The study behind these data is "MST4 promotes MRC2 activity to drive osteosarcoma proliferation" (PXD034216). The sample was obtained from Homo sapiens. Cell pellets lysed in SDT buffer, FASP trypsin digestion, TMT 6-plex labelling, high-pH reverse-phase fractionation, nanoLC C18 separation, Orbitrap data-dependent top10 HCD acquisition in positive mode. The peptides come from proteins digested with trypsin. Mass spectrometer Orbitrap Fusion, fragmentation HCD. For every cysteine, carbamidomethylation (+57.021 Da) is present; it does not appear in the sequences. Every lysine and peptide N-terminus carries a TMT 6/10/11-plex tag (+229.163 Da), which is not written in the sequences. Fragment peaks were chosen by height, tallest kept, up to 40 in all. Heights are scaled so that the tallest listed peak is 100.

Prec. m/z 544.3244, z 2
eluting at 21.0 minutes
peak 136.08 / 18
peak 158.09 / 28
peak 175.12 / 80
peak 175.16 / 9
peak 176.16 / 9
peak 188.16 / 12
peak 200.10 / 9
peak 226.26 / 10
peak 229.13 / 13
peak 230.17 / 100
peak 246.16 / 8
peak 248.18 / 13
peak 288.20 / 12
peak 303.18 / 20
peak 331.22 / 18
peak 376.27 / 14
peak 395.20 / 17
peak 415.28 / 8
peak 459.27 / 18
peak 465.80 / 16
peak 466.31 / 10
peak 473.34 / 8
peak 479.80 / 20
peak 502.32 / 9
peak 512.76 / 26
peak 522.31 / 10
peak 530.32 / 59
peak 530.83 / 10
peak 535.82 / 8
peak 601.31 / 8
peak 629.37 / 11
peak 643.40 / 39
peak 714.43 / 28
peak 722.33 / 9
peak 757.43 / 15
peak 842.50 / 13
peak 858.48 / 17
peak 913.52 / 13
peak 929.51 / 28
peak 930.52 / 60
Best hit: TQALAQAR
Assignment confidence: 99%
PTMs: only the fixed ones
Elemental formula: C43[13C]4H83N14[15N]O14
Monoisotopic mass: 1086.6348 Da
Error: -0.6 ppm
Explained intensity: 55%
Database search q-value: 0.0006
Taxon: Homo sapiens
Peak assignments: y1 = 175.12, y2 = 246.16, y6 = 629.37, y7 = 757.43, b1 = 331.22, b2 = 459.27, b3 = 530.32, b4 = 643.40, b5 = 714.43, b6 = 842.50, b7 = 913.52, y1-NH3 = 158.09, y2-NH3 = 229.13, a3 = 502.32, internal-QA = 200.10, cleaved tag = 230.17